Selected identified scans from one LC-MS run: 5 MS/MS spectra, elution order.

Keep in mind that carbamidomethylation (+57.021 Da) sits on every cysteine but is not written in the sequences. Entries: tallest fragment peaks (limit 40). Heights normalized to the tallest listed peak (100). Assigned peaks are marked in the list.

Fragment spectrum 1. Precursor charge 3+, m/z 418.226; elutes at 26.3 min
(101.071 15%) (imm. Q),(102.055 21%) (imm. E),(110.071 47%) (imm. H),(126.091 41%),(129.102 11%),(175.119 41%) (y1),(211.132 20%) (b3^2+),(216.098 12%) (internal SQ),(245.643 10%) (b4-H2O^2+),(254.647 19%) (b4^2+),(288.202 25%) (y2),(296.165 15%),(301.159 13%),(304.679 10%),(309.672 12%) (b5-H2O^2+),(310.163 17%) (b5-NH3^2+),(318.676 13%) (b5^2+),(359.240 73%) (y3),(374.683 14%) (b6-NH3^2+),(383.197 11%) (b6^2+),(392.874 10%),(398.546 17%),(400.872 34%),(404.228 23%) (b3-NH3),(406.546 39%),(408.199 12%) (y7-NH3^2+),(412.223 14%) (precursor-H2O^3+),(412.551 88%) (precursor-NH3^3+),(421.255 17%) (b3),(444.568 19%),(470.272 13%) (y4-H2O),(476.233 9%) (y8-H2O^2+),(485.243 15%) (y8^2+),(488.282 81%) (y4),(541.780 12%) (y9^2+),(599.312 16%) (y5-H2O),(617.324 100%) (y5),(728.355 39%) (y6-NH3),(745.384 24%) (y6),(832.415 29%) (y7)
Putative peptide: (+42.01)-KIHSQEEALR (99%)
Modifications: acetylation on the N-terminus | Elemental formula: C53H89N17O18 | Monoisotopic mass: 1251.6571 Da | Protein's organism: Homo sapiens | Order not shown by the fragments: none

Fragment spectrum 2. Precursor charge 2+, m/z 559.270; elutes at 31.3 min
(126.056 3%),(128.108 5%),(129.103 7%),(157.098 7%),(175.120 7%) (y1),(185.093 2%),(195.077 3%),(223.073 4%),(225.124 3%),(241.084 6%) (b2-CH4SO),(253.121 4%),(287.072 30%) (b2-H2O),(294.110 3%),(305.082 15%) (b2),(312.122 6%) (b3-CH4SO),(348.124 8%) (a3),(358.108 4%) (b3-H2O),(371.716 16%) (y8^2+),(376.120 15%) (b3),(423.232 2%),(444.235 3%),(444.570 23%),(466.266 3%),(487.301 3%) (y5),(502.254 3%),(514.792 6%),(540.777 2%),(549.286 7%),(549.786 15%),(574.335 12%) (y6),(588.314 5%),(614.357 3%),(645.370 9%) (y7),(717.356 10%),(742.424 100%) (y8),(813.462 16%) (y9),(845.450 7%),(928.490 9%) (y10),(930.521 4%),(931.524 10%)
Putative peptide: (+42.01)-M(+15.99)DAPASAAAVR (99%)
Modifications: acetylation on the N-terminus and oxidation on M1 | Elemental formula: C45H76N14O17S | Monoisotopic mass: 1116.5234 Da | Protein's organism: Homo sapiens | Order not shown by the fragments: A7-V10

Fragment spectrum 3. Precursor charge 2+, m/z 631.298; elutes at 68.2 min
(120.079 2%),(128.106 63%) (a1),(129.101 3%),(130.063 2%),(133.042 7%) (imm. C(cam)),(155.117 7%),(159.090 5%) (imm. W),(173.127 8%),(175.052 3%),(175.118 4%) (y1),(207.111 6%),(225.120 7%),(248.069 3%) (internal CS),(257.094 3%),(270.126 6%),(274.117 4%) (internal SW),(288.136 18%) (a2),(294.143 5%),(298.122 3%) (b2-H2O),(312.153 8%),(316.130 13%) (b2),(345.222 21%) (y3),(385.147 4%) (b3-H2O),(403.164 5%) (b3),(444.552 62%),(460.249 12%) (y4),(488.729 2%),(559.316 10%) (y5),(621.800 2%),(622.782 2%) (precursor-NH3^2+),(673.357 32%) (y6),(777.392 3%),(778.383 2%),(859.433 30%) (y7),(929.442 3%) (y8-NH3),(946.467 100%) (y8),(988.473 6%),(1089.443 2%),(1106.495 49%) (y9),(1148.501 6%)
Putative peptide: (+42.01)-ICSWNVDGLR (99%)
Modifications: acetylation on the N-terminus | Elemental formula: C54H84N16O17S | Monoisotopic mass: 1260.5921 Da | Protein's organism: Homo sapiens | Order not shown by the fragments: G8-L9

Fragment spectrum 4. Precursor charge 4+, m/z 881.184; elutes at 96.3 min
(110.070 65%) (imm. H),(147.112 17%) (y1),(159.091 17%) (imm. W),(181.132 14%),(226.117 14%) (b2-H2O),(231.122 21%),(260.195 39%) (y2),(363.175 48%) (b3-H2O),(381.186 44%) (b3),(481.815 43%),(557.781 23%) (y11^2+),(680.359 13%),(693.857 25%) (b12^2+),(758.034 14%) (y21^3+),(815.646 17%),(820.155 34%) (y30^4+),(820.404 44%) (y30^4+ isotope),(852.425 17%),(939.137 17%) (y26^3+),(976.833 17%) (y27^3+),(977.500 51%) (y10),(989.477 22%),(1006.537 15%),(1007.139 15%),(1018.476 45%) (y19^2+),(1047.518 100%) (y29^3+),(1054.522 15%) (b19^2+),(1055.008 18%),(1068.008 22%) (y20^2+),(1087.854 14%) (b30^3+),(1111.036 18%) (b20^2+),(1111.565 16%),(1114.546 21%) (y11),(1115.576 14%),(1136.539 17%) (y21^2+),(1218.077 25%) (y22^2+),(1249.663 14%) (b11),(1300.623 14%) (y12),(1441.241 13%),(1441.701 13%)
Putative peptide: DKHPDLPLAVYHVSGEFAMLWHGAQAGAFDLK at M+1 (90%)
Modifications: none | Elemental formula: C163H238N42O44S | Monoisotopic mass: 3519.7398 Da | Protein's organism: Homo sapiens | Order not shown by the fragments: D1-K2, P4-D5, P7-V10, S14-M19, G23-D30

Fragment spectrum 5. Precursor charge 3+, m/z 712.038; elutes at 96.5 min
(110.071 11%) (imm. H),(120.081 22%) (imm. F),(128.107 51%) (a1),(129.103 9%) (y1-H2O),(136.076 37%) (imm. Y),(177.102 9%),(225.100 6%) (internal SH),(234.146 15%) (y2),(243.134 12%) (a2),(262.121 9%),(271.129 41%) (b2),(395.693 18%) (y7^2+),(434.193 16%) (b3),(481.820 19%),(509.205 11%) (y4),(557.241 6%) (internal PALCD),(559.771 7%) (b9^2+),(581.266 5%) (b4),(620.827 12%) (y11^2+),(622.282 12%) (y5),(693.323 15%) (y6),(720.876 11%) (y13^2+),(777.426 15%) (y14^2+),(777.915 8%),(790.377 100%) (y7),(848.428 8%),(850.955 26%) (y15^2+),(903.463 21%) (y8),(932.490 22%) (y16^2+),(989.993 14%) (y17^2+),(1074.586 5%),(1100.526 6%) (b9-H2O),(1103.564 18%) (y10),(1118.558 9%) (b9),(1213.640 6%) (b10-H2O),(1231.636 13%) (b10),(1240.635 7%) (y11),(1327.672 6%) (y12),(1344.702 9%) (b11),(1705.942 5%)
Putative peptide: (+42.01)-LDYFLLSHSLLPALCDSK (99%)
Modifications: acetylation on the N-terminus | Elemental formula: C98H152N22O29S | Monoisotopic mass: 2133.0816 Da | Protein's organism: Homo sapiens | Order not shown by the fragments: C15-D16, S17-K18

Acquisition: The sample under study is from Homo sapiens. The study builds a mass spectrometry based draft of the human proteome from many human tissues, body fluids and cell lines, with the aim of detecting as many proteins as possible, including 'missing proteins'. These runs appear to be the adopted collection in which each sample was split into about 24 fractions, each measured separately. Digestion was done with trypsin. Ions fragmented via HCD.